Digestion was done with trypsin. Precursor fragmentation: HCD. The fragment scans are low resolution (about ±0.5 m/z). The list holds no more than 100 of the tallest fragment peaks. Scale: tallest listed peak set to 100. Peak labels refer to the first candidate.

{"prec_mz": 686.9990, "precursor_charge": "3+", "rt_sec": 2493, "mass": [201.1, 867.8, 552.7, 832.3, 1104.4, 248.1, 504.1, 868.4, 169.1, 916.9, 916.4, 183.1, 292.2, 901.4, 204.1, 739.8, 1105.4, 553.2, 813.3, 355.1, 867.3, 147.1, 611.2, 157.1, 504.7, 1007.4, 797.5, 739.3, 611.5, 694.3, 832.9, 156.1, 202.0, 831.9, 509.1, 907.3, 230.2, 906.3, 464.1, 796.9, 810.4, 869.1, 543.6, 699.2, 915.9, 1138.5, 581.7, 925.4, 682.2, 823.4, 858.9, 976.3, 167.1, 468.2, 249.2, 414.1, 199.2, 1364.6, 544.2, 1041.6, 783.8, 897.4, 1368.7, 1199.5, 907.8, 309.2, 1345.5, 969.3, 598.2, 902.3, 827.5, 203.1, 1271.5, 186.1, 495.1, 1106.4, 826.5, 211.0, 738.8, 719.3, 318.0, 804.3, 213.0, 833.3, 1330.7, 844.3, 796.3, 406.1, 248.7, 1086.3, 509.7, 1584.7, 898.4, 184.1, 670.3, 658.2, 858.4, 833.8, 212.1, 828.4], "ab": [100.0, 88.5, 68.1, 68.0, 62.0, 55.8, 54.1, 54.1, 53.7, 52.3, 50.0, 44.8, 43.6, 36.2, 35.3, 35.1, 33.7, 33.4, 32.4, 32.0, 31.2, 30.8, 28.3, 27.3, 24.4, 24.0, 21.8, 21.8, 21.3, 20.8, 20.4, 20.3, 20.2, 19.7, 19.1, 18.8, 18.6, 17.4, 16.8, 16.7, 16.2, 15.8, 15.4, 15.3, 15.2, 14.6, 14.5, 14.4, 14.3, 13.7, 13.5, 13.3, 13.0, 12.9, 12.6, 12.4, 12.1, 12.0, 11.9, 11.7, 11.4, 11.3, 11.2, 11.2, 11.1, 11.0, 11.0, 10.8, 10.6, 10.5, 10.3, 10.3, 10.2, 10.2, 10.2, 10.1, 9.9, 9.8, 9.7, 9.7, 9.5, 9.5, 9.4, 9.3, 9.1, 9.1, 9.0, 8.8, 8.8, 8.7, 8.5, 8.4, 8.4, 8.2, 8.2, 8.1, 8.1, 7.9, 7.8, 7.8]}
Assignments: y1 (147.1), a2 (201.1), b2-H2O (211.0), y2-H2O (230.2), y2 (248.1), y4 (464.1), b5 (468.2), y10^2 (581.7), y17^3 (611.2), y12^2 (682.2), y6 (694.3), y13^2 (739.3), y14^2 (796.3), y15^2 (832.3), y16^2 (867.8), b17-H2O^2 (897.4), y8 (906.3), y17^2 (916.4)
ID: EVPAADLSDRVPDTESETK
Reliability: firm
Modifications: none | Theoretical neutral mass: 2057.9753 Da | Precursor mass error: -0.1 ppm | Share of listed intensity explained: 28% | Cleavages seen: 12 of 18 | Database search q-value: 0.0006 | Specificity: one end was not made by the enzyme